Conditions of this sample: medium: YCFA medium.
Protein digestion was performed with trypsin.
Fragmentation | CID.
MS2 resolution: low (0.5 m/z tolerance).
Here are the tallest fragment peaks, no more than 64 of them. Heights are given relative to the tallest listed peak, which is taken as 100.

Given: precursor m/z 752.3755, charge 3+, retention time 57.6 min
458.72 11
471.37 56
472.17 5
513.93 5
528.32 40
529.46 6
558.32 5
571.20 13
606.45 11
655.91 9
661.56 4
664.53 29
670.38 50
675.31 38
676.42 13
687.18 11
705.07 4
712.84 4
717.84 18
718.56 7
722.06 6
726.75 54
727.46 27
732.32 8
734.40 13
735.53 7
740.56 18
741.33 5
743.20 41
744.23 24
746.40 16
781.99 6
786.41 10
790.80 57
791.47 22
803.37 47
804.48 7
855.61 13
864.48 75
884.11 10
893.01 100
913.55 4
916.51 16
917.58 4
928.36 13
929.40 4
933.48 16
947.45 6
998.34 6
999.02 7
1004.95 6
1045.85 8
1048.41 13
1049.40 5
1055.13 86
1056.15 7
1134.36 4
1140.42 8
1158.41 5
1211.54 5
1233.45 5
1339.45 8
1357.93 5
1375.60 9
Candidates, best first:
* VFDSHGVADPDAQIQFGPNIK, near certain
Modifications: none
Calculated monoisotopic mass: 2254.1018 Da
From protein: Aconitate hydratase (SAMN02745229_03088, A0A1M6B4F6)
Protein positions: 514-534
Residues whose order the peaks leave open: V1-F2, S4-A8, P10-D11, P18-N19
Assignments:
458.72	y8++
471.37	y4
528.32	y5
529.46	y5 isotope
571.20	b11++
606.45	b12++
664.53	y12++
670.38	b13++
675.31	y6
676.42	y6 isotope
712.84	y13-H2O++
717.84	b14-H2O++
722.06	y13++
726.75	b14++
746.40	parent-H2O+++
781.99	b15-H2O++
786.41	y7-NH3
790.80	b15++
803.37	y7
804.48	y7 isotope
855.61	b16-H2O++
864.48	b16++
884.11	b17-H2O++
893.01	b17++
916.51	y8
917.58	y8 isotope
928.36	b9
929.40	b9 isotope
947.45	y18++
998.34	b19++
1004.95	y19++
1055.13	b20++
1140.42	b11
1211.54	b12
1339.45	b13